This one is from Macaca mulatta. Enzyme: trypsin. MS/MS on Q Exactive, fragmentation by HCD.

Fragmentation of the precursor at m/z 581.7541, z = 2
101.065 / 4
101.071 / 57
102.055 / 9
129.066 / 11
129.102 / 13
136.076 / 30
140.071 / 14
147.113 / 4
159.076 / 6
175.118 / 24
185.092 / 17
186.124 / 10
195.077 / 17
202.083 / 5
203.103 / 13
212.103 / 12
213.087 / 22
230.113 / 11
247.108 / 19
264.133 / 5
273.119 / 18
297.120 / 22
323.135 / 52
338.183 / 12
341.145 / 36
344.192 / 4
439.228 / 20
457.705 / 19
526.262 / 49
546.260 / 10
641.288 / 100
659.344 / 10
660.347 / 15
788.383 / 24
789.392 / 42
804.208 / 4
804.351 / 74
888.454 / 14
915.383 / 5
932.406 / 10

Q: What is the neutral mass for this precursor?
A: (m/z − 1.00728) × 2 = 1161.494 Da.

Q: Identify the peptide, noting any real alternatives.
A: ETQYN(+0.98)STYR
Confidence: 99%

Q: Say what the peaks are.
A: 175.118 y1 | 338.183 y2 | 439.228 y3 | 526.262 y4 | 641.288 y5 | 804.351 y6 | 932.406 y7 | 915.383 y7-NH3 | 457.705 y7-H2O 2+ | 213.087 b2-H2O | 341.145 b3-H2O | 102.055 a1 | 203.103 a2 | 212.103 TQ-H2O internal | 230.113 TQ internal | 101.071 immonium Q | 136.076 immonium Y

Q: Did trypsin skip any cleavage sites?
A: No missed cleavages.

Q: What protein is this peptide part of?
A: IGHG1*03 (IGHG1, A0AA48P936), residues 178 to 186; the same sequence is also encoded elsewhere (other genes: 2).

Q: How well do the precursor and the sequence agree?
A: Compared with the calculated m/z (581.7542), the error amounts to -0.2 ppm.